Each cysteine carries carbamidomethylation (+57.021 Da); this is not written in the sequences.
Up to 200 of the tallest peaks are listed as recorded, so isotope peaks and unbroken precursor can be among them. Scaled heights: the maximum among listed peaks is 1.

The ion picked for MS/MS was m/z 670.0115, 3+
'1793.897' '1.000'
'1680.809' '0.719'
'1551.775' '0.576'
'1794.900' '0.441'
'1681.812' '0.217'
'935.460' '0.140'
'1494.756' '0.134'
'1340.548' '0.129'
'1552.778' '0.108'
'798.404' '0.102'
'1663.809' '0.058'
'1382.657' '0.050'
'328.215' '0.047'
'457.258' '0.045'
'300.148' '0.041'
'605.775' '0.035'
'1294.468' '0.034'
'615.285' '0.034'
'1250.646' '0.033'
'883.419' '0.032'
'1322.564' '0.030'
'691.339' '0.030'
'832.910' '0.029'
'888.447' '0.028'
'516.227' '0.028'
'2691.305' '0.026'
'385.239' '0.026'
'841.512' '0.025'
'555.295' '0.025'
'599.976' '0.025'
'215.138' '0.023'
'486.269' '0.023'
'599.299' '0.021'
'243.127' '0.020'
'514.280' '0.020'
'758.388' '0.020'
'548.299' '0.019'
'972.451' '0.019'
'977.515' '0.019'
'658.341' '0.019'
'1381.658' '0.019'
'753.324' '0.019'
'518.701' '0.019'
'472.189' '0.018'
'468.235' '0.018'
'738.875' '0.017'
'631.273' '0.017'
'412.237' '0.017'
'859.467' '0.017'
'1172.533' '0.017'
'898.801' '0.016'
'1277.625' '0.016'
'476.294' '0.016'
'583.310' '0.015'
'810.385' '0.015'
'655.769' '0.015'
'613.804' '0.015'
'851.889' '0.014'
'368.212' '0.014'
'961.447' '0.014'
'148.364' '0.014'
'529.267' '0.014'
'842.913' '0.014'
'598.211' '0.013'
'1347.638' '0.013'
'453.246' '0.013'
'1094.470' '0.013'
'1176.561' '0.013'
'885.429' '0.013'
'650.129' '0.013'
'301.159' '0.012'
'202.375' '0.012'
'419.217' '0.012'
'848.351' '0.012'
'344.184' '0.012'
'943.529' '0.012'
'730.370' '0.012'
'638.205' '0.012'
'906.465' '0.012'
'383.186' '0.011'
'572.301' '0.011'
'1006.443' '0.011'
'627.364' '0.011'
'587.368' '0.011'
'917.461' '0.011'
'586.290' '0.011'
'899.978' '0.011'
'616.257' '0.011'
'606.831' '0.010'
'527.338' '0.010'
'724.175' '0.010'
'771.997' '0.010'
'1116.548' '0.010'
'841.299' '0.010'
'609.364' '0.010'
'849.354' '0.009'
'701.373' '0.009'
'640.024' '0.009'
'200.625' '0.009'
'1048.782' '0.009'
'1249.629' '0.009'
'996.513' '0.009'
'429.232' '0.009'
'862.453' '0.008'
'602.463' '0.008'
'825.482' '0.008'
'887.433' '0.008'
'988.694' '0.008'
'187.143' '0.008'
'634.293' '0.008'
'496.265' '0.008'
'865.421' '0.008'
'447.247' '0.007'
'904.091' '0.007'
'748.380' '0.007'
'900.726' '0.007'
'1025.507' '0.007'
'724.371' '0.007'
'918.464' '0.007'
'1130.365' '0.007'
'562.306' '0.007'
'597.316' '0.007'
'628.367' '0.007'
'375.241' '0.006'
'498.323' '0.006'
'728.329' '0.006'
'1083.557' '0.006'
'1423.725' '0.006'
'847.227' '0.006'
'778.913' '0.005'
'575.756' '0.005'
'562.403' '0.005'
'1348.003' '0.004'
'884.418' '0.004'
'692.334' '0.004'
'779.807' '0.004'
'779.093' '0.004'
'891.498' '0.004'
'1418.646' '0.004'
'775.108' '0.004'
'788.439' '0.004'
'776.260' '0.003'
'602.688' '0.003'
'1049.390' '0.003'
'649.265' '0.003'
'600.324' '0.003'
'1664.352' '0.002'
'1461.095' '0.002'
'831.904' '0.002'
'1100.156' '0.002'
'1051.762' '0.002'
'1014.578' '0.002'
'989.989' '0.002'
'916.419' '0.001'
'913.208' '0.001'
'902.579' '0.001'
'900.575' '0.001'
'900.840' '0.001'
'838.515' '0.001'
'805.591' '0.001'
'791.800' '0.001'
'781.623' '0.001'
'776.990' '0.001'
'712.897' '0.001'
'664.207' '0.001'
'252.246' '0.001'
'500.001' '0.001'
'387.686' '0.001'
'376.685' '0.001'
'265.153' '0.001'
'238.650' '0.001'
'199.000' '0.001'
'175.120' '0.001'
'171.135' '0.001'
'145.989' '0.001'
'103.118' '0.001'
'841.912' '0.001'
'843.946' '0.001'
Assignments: y4 (447.247) | y5 (548.299) | y7 (798.404) | y8 (935.460) | y8^2 (468.235) | y11 (1250.646) | y12 (1381.658) | y12^2 (691.339) | y13 (1494.756) | y14 (1551.775) | y15 (1680.809) | y16 (1793.897) | b2 (215.138) | b3 (328.215) | b4 (457.258) | b5 (514.280) | b6 (627.364) | b8 (859.467) | y8-H2O (917.461) | y13-H2O^2 (738.875) | y15-NH3 (1663.809) | y15-H2O^2 (831.904) | y16-H2O^2 (888.447) | b5-H2O (496.265) | b6-H2O (609.364) | a2 (187.143) | int TTIH (453.246) | b6 M+1 (628.367) | y8-H2O M+1 (918.464) | y14 M+1 (1552.778) | y15 M+1 (1681.812) | y16 M+1 (1794.900)
Top hit: TIIEGLMTTIHSYTATQK (prob. 99%)
Mods: none
Monoisotopic mass: 2007.0347 Da
Precursor mass error: -10.9 ppm
Share of listed intensity explained: 70%
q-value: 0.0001
Protein: Glyceraldehyde-3-phosphate dehydrogenase (PDIGIT_LOCUS4176, A0A9W4U990)
Position in protein: 168-185
Organism: Periconia digitata
Cleavage: one end was not made by the enzyme

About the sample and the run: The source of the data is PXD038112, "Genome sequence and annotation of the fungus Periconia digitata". The specimen is from Periconia digitata. Protease: trypsin. Acquired on timsTOF Pro.